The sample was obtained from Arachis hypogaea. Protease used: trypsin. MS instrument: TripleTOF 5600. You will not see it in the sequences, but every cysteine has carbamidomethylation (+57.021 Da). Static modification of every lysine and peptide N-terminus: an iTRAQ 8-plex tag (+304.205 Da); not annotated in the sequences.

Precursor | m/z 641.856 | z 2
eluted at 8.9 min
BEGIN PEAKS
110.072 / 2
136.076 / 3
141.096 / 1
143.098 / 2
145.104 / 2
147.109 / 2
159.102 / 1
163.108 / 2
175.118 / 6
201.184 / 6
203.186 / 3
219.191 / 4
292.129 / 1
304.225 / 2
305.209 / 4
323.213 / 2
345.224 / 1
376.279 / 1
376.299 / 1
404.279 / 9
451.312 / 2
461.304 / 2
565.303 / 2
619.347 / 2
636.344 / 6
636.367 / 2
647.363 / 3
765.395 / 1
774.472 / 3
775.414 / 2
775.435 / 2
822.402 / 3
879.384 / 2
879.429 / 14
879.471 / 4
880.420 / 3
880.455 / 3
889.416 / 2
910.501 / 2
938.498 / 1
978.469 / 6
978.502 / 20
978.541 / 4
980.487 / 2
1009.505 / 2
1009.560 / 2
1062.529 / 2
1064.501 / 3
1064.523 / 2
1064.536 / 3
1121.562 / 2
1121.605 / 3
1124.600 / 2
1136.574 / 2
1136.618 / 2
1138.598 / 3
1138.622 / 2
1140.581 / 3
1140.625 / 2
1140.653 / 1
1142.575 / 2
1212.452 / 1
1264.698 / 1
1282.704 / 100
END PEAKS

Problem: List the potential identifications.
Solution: VGGEAGYAVR (almost certain, 99%)

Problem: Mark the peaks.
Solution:
y1 175.118
y3 345.224
y5 565.303
y6 636.344
y7 765.395
y8 822.402
y9 879.429
b1 404.279
b2 461.304
b4 647.363
b6 775.435
b7 938.498
a1 376.279
precursor 1282.704
imm(Y) 136.076